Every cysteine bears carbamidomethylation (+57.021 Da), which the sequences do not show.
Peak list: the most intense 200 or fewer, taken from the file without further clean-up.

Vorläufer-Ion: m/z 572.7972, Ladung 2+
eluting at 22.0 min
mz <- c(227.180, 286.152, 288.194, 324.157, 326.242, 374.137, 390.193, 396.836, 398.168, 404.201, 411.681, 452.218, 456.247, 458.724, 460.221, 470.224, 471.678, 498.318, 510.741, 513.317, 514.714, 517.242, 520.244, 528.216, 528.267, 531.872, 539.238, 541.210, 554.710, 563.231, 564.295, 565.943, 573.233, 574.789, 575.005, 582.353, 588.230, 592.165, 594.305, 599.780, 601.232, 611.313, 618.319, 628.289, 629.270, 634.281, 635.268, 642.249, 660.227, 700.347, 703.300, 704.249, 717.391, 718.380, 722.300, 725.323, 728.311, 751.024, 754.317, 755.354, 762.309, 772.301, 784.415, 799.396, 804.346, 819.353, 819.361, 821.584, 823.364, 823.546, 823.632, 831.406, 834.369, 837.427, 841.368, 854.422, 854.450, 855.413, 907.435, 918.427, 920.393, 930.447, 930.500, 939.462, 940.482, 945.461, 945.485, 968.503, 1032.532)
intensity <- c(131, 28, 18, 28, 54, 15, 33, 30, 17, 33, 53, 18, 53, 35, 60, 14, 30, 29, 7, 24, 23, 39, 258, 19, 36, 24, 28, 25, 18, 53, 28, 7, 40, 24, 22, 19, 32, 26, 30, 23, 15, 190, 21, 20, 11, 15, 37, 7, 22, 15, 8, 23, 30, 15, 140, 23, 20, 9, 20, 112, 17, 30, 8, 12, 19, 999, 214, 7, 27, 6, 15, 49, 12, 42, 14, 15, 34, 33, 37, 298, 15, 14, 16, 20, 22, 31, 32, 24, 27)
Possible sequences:
#1 IIVPSDPM(ox)EK [confident]
Mods: oxidation on M8
Calculated mass: 1143.5846 Da
Precursor mass error: -4.1 ppm
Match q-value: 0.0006
Source protein: Nucleoside permease nupC (CCNA_02171, A0A0H3C8D8)
Organism: Caulobacter vibrioides
Observed mass: 1143.580 Da
Residues the ladder does not order: P7-K10
Fragment ions:
b3: 326.242
internal PM(ox)E: 374.137
y4-CH4SO: 456.247
y4: 520.244
y5: 635.268
y6: 722.300
y7-CH4SO: 755.354
y7: 819.353
y8-CH4SO: 854.422
y8: 918.427

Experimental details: The sample is from Caulobacter vibrioides NA1000. The sample: strain: NA1000; medium: PYE. Protein cleavage by trypsin. Data acquired on timsTOF Pro.